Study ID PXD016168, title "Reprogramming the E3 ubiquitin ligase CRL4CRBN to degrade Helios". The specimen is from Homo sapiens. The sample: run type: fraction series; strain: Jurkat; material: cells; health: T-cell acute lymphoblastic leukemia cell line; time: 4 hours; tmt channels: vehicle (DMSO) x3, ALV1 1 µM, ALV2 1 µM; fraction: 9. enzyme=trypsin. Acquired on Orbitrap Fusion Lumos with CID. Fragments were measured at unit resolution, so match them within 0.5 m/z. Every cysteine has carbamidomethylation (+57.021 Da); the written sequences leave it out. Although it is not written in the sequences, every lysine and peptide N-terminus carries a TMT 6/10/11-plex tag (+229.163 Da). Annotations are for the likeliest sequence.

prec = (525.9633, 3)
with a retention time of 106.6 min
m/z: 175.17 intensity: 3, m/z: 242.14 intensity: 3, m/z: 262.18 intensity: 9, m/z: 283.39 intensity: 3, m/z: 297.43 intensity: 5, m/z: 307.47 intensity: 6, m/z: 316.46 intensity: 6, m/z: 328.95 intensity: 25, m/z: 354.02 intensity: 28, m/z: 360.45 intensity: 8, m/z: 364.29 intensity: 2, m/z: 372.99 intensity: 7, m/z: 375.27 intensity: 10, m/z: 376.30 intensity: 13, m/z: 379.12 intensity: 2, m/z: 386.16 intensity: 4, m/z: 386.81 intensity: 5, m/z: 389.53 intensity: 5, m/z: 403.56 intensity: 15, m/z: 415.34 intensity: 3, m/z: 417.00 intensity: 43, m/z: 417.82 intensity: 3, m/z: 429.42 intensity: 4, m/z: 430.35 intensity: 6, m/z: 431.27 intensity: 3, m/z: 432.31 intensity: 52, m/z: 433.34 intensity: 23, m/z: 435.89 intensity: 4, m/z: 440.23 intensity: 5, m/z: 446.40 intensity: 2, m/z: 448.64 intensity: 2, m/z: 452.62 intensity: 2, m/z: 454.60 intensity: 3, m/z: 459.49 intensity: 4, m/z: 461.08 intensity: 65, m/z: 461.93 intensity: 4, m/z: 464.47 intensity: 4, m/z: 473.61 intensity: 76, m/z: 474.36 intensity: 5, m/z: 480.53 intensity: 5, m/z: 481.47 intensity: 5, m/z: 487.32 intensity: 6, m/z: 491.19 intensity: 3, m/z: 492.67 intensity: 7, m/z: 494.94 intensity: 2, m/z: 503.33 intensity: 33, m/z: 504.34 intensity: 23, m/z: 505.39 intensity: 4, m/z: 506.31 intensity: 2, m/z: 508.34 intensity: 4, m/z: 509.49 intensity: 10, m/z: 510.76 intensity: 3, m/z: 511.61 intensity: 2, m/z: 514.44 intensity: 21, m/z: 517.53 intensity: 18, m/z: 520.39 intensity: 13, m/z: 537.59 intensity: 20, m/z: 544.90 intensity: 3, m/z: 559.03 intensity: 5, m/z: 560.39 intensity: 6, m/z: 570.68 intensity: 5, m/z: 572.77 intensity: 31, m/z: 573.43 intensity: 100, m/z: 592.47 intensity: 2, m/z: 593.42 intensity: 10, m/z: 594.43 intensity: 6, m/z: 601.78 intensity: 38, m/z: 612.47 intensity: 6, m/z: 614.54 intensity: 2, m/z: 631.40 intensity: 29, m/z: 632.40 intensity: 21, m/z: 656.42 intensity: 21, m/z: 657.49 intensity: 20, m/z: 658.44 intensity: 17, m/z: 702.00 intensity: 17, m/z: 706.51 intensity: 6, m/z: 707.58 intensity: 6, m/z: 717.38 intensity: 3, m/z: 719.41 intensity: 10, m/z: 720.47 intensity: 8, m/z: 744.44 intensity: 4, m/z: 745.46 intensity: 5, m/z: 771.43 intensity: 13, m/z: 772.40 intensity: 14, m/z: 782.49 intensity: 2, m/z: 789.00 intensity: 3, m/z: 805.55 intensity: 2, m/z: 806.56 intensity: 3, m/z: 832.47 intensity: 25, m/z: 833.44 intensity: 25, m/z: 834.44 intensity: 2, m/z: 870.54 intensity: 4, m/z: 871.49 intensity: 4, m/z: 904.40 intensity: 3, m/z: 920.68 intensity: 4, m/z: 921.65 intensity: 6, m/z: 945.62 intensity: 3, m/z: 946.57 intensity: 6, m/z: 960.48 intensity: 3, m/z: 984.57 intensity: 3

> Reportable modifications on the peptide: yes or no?
Negative.

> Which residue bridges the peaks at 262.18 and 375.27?
For a gap of 113.09, the match is leucine or isoleucine (L/I), with residue mass 113.08.

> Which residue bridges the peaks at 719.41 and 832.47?
Observed 113.06, residue mass 113.08, matched to leucine or isoleucine (L/I).

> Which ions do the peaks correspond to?
y1+	175.17
y2+	262.18
y3+	375.27
y4+	432.31
y5+	503.33
y6+	631.40
y7+	744.44
b4+	719.41
b5+	832.47
b5++	417.00
b6+	945.62
b6++	473.61
b7++	537.59
b8++	572.77
b9++	601.78
precursor-H2O+++	520.39

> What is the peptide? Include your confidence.
1. TQMELLQAGLSR [99%]

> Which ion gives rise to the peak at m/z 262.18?
The identity of the m/z 262.18 peak is y2+: the last 2 residues (SR), charge 1+.

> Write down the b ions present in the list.
b4, b5, b6, b7, b8 and b9.

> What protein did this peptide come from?
Chromodomain-helicase-DNA-binding protein 7 (CHD7, Q9P2D1), residues 2480 to 2491.

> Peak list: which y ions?
y1, y2, y3, y4, y5, y6 and y7.